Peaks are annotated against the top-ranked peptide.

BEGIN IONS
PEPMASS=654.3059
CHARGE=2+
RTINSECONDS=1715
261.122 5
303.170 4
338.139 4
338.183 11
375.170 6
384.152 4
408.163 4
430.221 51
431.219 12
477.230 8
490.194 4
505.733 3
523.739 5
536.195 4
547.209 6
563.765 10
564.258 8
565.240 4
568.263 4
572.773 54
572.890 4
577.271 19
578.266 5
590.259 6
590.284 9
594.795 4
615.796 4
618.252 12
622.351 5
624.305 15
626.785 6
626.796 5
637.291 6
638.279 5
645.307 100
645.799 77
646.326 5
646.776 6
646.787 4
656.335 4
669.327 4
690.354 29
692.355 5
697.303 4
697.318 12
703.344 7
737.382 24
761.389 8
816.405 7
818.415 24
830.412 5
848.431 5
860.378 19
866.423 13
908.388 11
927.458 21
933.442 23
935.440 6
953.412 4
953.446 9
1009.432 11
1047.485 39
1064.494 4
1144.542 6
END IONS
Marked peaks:
y4	577.271
y5	690.354
y6	761.389
y7	818.415
y8	933.442
y9	1047.485
y10	1144.542
y10^2	572.773
b2	261.122
b3	375.170
b4	490.194
b5	547.209
b6	618.252
b8	860.378
y3-H2O	430.221
y10-H2O^2	563.765
y10-NH3^2	564.258
a6	590.259
precursor-H2O^2	645.307
precursor-NH3^2	645.799
internal-PNDG	384.152
ID: YPNDGAIEW(+15.99)AR
Posterior probability: 0.70
Measured neutral mass: 1306.597 Da

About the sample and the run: The sample was prepared from Candidatus Lokiarchaeum ossiferum. Conditions of this sample: material: formaldehyde-crosslinked cell lysate; treatment: IgG beads (control); extract: immunoprecipitation, on-bead digest. Proteins were proteolysed with trypsin. MS instrument: timsTOF HT.